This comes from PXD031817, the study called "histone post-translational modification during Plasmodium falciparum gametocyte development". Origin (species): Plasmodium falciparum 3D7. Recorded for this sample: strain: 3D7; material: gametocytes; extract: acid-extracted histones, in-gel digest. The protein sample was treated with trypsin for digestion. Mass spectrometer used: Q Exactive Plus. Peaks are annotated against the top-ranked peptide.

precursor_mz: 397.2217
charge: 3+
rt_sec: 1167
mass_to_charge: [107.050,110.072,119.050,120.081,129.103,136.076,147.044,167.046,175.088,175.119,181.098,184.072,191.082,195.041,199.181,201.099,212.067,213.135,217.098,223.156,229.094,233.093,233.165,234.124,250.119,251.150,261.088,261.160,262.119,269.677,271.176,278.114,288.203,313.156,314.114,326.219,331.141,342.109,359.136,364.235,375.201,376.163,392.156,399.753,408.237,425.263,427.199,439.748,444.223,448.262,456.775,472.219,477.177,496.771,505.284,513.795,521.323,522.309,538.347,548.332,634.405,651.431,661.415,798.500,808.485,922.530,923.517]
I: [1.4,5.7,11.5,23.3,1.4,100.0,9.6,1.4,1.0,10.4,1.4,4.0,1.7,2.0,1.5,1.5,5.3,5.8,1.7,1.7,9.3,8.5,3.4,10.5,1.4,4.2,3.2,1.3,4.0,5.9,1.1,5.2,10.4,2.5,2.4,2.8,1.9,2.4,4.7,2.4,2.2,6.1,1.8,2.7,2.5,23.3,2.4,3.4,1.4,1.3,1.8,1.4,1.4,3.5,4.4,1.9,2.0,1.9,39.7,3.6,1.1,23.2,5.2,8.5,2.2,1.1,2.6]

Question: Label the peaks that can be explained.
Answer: 175.119: y1 +R, 288.203: y2 +L, 425.263: y3 +H, 213.135: y3^2, 538.347: y4 +L, 269.677: y4^2, 651.431: y5 +I, 326.219: y5^2, 798.500: y6 +F, 399.753: y6^2, 456.775: y7^2 +N, 513.795: y8^2 +N, 278.114: b2 +YN, 392.156: b3 +N, 271.176: y2-17, 408.237: y3-17, 521.323: y4-17, 261.160: y4-17^2, 634.405: y5-17, 448.262: y7-17^2, 505.284: y8-17^2, 261.088: b2-17, 250.119: a2, 201.099: internal NN-28, 223.156: internal LH-28, 229.094: internal NN, 234.124: internal NF-28, 251.150: internal LH, 262.119: internal NF, 364.235: internal ILH, 375.201: internal NFI, 376.163: internal NNF, 110.072: Imm-H, 120.081: Imm-F, 136.076: Imm-Y

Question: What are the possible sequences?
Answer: YNNFILHLR [0.99]